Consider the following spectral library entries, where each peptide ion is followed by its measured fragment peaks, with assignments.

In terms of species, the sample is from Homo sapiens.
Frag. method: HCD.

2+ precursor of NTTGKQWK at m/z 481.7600
126.056	35,
129.067	89,
129.104	239 y1-H2O,
130.088	147 y1-NH3,
143.083	149,
143.119	37,
147.114	210 y1,
159.093	90 Imm-W,
170.094	39,
171.078	263,
175.109	29 internal-TT-CO,
186.126	33 internal-GK,
188.105	446 a2,
198.089	83 b2-H2O,
203.104	35 internal-TT,
208.066	29,
210.081	81,
216.100	330 b2,
232.005	28,
232.064	98,
233.036	60,
255.022	95,
273.032	60,
287.176	36 internal-TGK,
315.184	34 y2-H2O,
333.196	212 y2,
354.092	30,
365.211	167 y6-H2O 2+,
374.214	268 y6 2+,
393.720	103,
398.214	88,
407.223	35,
407.719	96,
415.235	96 internal-TGKQ,
415.732	119 y7-H2O 2+,
420.724	165,
424.740	337 y7 2+,
425.835	50,
429.732	163,
442.230	66,
443.247	115 y3-H2O,
443.840	37,
444.229	171 y3-NH3,
446.725	72,
455.239	127,
455.731	68,
461.255	155 y3,
463.751	70,
464.244	180,
464.739	138,
472.755	252 p-H2O 2+,
473.251	444 p-NH3 2+,
500.266	70 internal-GKQW,
562.263	83,
584.295	36,
589.350	79 y4,
601.311	99,
612.316	33 b6-H2O,
630.328	33 b6,
646.372	553 y5,
729.413	58 y6-H2O,
747.421	999 y6,
848.470	166 y7,
858.459	101
Conf.: near certain, 99%

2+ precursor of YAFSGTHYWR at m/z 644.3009
102.055	33,
110.072	108 Imm-H,
119.050	28,
120.081	696 Imm-F,
129.102	92,
130.065	19,
130.086	27,
136.076	999 Imm-Y,
143.118	12,
147.113	32,
156.077	20,
159.092	39 Imm-W,
162.091	21,
173.129	11,
175.119	190 y1,
191.118	91 internal-AF-CO,
193.295	16,
193.307	55,
193.313	13,
207.113	864 a2,
219.113	47 internal-AF,
235.108	753 b2,
244.166	46,
274.119	22 internal-FSG-H2O,
292.129	11 internal-FSG,
301.129	17 internal-HY,
306.145	19 internal-AFS,
331.164	69,
337.155	37,
361.199	159 y2,
381.688	41 y5 2+,
382.175	57 b3,
383.168	22 internal-SGTH,
410.198	120 y6 2+,
444.710	66 y7-H2O 2+,
453.715	324 y7 2+,
469.206	24 b4,
509.237	20,
518.244	110 y8-H2O 2+,
524.262	204 y3,
527.249	518 y8 2+,
545.251	11,
546.230	24,
553.762	54 y9-H2O 2+,
562.768	257 y9 2+,
626.779	12,
635.293	54 p-H2O 2+,
661.321	260 y4,
693.298	23,
736.337	27 a7,
746.326	20 b7-H2O,
762.369	114 y5,
764.333	23 b7,
801.376	11 y6-H2O,
802.364	26 y6-NH3,
819.390	486 y6,
888.412	56 y7-H2O,
889.400	55 y7-NH3,
906.422	871 y7,
927.395	25 b8,
1035.484	50 y8-H2O,
1036.467	52 y8-NH3,
1053.491	741 y8,
1124.528	214 y9
Conf.: near certain, 99%

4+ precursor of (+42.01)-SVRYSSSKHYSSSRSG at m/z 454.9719
110.071	514 Imm-H,
115.087	56,
116.070	112,
120.081	366,
129.102	546,
130.050	169 b1,
136.076	999 Imm-Y,
143.118	52,
147.076	60,
147.113	63,
156.077	298,
166.086	213,
171.112	124,
173.092	120,
175.119	54,
204.134	116,
207.112	59,
217.082	103,
223.108	57 internal-YS-CO,
231.124	254,
239.161	154,
251.103	56 internal-YS,
385.220	385 b3,
406.204	252 y4,
422.210	55,
437.210	52,
440.218	59,
440.698	438 y8 2+,
442.206	52,
445.964	56,
446.234	110,
450.719	122,
464.241	183,
465.958	102,
493.235	546 y5,
506.258	62,
528.765	386 b9-H2O 2+,
530.252	181 y14 3+,
534.263	286,
548.278	229 b4,
548.761	97,
554.781	61,
557.607	58,
562.259	101 y6-H2O,
563.276	307 y15 3+,
563.609	530 y15 3+ isotope,
565.262	56,
580.267	612 y6,
589.290	202,
589.778	236,
591.779	167 y11 2+,
592.278	196 y11 2+ isotope,
608.778	102,
609.278	106,
609.786	125,
618.296	147,
626.804	706,
635.297	195 y12 2+,
660.327	137,
709.356	106,
743.329	548 y7,
808.434	180,
880.392	158 y8,
937.473	110 b8
Conf.: near certain, 99%